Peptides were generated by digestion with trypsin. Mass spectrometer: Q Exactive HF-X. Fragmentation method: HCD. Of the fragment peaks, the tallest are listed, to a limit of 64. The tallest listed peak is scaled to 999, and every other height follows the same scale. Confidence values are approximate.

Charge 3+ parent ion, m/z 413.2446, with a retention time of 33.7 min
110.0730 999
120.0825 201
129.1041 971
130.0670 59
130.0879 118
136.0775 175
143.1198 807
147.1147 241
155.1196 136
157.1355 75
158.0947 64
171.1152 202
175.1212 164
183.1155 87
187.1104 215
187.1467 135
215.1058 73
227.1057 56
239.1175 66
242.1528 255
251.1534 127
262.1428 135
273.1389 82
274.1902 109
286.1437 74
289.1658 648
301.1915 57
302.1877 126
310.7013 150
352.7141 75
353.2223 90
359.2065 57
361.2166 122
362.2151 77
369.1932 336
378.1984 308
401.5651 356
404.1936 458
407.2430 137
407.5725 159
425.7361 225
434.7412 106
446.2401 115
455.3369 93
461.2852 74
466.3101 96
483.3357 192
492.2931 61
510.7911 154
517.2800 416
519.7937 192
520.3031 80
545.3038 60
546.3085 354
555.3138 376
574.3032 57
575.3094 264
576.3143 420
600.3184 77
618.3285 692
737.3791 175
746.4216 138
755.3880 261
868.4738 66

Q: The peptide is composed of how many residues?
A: 12 residues in total.

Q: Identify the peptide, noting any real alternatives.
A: KAGILHTIDGGR
Posterior probability: 0.99

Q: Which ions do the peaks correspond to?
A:
imm(H): 110.0730
int. GI-CO: 143.1198
y6: 618.3285
y3: 289.1658
y4: 404.1936
y5: 517.2800
y11++: 555.3138
y11-H2O++: 546.3085
y7-H2O++: 369.1932
y7++: 378.1984
y7: 755.3880
int. AGI: 242.1528
y8-H2O++: 425.7361
int. GI: 171.1152
b3-H2O++: 120.0825
b5: 483.3357
y10++: 519.7937
y7-H2O: 737.3791
y1: 175.1212
parent-NH3+++: 407.5725
y10-H2O++: 510.7911
b6++: 310.7013
parent-H2O+++: 407.2430
int. LH: 251.1534
b6-NH3++: 302.1877
y8++: 434.7412
b5-NH3: 466.3101
a5: 455.3369
b4-NH3: 353.2223
b2-NH3: 183.1155
y6-H2O: 600.3184
b7-NH3++: 352.7141
int. IDG: 286.1437
y8: 868.4738
int. HT: 239.1175
y1-NH3: 158.0947

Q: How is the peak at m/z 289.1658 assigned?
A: m/z 289.1658 represents y3, namely the last 3 residues (GGR), charge 1+.

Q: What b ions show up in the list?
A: b5 and b6.

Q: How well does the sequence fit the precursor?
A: Error in ppm: +14.6 (calculated m/z 413.2386).

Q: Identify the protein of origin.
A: Adenylate kinase (adk, A0AB35G074, Leuconostoc gelidum), residues 160 to 171; number of other genes with the same peptide: 1.